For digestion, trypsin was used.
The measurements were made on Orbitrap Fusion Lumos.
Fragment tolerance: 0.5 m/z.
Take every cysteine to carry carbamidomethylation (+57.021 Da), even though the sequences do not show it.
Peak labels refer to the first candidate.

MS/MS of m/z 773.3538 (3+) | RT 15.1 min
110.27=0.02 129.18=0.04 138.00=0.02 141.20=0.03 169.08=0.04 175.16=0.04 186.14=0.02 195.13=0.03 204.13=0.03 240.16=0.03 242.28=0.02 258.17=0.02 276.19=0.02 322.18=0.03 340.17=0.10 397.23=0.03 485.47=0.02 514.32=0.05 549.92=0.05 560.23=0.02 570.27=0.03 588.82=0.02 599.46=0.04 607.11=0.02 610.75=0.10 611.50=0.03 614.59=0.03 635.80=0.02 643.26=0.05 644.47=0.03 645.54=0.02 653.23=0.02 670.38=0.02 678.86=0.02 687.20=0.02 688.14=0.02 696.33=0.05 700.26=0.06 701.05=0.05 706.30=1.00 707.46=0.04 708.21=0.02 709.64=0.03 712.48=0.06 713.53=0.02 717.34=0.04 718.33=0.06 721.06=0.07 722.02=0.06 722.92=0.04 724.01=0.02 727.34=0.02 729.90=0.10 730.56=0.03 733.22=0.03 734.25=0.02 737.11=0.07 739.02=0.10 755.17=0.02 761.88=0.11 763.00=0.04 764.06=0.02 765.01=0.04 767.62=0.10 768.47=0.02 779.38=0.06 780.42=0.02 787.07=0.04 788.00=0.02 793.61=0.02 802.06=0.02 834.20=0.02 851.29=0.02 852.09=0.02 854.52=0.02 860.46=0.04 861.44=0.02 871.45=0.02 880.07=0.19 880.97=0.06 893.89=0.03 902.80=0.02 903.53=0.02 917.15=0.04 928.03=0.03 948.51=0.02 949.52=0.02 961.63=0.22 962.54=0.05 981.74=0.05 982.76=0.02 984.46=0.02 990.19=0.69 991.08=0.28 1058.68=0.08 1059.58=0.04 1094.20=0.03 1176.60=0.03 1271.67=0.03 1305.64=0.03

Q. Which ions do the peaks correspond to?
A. y5 (514.32) | y6 (643.26) | y10(2+) (549.92) | y11(2+) (614.59) | y12(2+) (678.86) | y14(2+) (787.07) | y16(2+) (880.07) | y17(2+) (961.63) | y18(2+) (990.19) | y19(2+) (1058.68) | y19(3+) (706.30) | y20(2+) (1094.20) | y20(3+) (729.90) | b3 (340.17) | b4 (397.23) | b5 (560.23) | b11(2+) (610.75) | parent-H2O(3+) (767.62)

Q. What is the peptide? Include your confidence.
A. MAHGYGEESEEERGLEPGKGR
Posterior probability: 99%

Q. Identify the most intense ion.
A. Peak at m/z 706.30, assigned y19(3+): the last 19 residues (HGYGEESEEERGLEPGKGR), charge 3+.